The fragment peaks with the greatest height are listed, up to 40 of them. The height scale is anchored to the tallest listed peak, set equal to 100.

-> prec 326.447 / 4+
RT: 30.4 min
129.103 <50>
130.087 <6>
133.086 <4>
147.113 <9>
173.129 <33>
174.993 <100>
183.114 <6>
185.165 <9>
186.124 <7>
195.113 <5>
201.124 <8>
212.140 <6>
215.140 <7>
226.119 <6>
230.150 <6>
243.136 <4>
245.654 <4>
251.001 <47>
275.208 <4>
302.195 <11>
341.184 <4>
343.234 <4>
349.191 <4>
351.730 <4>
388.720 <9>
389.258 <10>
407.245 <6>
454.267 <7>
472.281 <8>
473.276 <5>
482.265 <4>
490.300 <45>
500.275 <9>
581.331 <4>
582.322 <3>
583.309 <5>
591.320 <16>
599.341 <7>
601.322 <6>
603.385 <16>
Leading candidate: TKLEEVLTNKK - 99%
Theoretical neutral mass: 1301.7555 Da; Matched intensity: 41%; Bond coverage: 8 of 10
Fragment ions: 129.103 (y1-H2O) | 130.087 (y1-NH3) | 147.113 (y1) | 212.140 (b2-H2O) | 230.150 (b2) | 245.654 (y4(2+)) | 275.208 (y2) | 302.195 (y5(2+)) | 343.234 (b3) | 351.730 (y6(2+)) | 407.245 (b7(2+)) | 454.267 (b4-H2O) | 472.281 (b4) | 473.276 (y4-NH3) | 490.300 (y4) | 500.275 (internal KLEE) | 583.309 (b5-H2O) | 601.322 (b5) | 603.385 (y5)

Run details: Organism of origin: Homo sapiens. Acquired with HCD fragmentation.